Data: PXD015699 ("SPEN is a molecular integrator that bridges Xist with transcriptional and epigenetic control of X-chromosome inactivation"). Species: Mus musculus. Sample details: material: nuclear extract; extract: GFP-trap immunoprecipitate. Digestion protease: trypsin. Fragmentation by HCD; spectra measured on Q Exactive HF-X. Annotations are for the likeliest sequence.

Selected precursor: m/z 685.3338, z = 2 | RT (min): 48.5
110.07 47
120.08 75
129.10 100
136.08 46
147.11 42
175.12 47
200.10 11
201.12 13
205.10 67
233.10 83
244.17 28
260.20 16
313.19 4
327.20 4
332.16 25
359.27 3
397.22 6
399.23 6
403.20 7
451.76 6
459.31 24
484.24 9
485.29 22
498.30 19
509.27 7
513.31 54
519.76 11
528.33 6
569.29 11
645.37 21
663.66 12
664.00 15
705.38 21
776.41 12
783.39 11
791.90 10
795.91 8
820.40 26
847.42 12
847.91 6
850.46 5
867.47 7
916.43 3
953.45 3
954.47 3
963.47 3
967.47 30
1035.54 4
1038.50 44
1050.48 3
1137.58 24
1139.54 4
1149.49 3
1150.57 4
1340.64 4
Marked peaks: [(175.12, "y1 +R"), (459.31, "y4 +GKV"), (705.38, "y6 +MD"), (820.40, "y7 +D"), (967.47, "y8 +F"), (484.24, "y8 2+"), (1038.50, "y9 +A"), (519.76, "y9 2+"), (1137.58, "y10 +V"), (569.29, "y10 2+"), (233.10, "b2 +TM"), (332.16, "b3 +V"), (403.20, "b4 +A"), (205.10, "a2"), (120.08, "F immonium")]
Candidate sequences: {"TMVAFDMDGKVR": "confident, 99%"}
Elemental formula: C58H96N16O18S2; Bonds covered: 7 of 11; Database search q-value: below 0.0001; Protein's organism: Mus musculus; Stretches of unproven order: T1-M2, M7-D8, G9-V11
Further peaks fit a co-eluting peptide: RELVFKEDGQEYAQVIK, 3+, precursor 684.70. Ions: y1 147.11, y2 260.20, y3 359.27, b3 399.23, b4 498.30, b5 645.37, y9 1035.54